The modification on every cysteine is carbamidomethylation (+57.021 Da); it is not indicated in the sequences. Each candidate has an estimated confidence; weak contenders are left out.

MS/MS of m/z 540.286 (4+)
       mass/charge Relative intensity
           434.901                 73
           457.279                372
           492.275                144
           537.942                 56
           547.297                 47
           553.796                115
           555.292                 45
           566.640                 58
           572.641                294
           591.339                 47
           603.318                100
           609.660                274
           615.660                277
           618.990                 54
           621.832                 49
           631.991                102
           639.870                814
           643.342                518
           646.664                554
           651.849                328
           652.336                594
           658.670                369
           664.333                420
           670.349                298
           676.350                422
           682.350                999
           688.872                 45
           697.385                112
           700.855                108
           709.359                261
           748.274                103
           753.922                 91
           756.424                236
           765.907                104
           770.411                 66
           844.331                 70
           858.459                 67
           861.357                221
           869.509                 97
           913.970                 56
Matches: not identified
Observed mass: 2157.115 Da

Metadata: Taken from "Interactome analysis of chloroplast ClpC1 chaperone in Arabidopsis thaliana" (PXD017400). The biological material was derived from Arabidopsis thaliana. Sample conditions: material: rosette leaf, StrepTactin affinity eluate. The proteins were cleaved with trypsin. Data acquired on Q Exactive.